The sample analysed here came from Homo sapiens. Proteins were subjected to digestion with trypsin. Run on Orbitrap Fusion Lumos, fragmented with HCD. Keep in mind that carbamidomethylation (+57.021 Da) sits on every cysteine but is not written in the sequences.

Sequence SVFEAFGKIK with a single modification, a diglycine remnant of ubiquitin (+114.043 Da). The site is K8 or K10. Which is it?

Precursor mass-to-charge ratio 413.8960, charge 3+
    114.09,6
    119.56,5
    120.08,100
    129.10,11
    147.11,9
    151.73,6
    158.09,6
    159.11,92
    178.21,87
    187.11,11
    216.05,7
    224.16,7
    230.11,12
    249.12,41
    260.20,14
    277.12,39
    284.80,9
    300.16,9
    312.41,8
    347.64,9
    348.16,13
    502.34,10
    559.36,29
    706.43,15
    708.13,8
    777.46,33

y1 at 147.11 and y2 at 260.20 can be matched with the modification on K8, but not with it on K10. The site is K8: SVFEAFGK(+114.04)IK.

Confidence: almost certain, 99%
Assigned peaks:
- 147.11: y1 +K
- 260.20: y2 +I
- 502.34: y3 +K(+114.04)
- 559.36: y4 +G
- 706.43: y5 +F
- 777.46: y6 +A
- 187.11: b2 +SV
- 129.10: y1-H2O
- 159.11: a2
- 249.12: internal FE-CO
- 277.12: internal FE
- 300.16: internal GK(+114.04)
- 348.16: internal FEA
- 120.08: immonium F